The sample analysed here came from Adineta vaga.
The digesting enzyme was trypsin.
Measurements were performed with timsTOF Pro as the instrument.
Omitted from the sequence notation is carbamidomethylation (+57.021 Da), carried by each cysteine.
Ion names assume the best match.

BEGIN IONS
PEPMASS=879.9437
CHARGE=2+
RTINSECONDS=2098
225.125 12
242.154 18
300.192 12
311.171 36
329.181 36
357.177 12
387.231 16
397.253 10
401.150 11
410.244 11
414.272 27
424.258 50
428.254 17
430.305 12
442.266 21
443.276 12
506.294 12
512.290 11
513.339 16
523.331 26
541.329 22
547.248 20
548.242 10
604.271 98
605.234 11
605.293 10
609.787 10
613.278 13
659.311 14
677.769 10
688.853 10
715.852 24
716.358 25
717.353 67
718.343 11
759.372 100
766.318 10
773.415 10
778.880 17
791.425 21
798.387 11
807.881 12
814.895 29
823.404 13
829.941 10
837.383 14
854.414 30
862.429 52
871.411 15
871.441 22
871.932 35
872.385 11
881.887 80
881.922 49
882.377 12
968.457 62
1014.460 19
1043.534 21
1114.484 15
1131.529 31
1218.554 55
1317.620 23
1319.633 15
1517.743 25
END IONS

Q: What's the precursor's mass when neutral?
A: 1757.873 Da. Working: subtract the proton mass 1.00728 from the m/z, then multiply by 2.

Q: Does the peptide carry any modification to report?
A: No, none.

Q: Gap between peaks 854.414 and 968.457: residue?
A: The observed gap, 114.043, agrees with the residue mass of asparagine (N), 114.043.

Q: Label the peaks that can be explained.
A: 547.248 [y5], 604.271 [y6 +G], 717.353 [y7 +L], 854.414 [y8 +H], 968.457 [y9 +N], 1131.529 [y10 +Y], 1218.554 [y11 +S], 609.787 [y11²⁺], 1317.620 [y12 +V], 659.311 [y12²⁺], 715.852 [y13²⁺ +I], 1517.743 [y14 +S], 759.372 [y14²⁺], 823.404 [y15²⁺ +Q], 242.154 [b2 +LQ], 329.181 [b3 +S], 442.266 [b4 +I], 541.329 [b5 +V], 791.425 [b7 +SY], 837.383 [y8-NH3], 1114.484 [y10-NH3], 814.895 [y15-NH3²⁺], 225.125 [b2-NH3], 311.171 [b3-H2O], 424.258 [b4-H2O], 523.331 [b5-H2O], 773.415 [b7-H2O], 798.387 [b15-NH3²⁺], 414.272 [a4], 513.339 [a5], 871.441 [prec-NH3²⁺], 300.192 [internal SIV], 428.254 [internal QSIV], 716.358 [y13²⁺ iso1]

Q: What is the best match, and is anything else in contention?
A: LQSIVSYNHLGNNDGK
Assignment confidence: secure, 99%

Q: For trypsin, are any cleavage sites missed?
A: No missed cleavages.

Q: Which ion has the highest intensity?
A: The peak at m/z 759.372 is assigned to y14²⁺, which represents the last 14 residues (SIVSYNHLGNNDGK), charge 2+.

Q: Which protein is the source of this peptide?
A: Inositol-3-phosphate synthase (EDS130_LOCUS8245, A0A813XHH7, Adineta ricciae), residues 881 to 896; the same sequence is also encoded elsewhere (other genes: 16).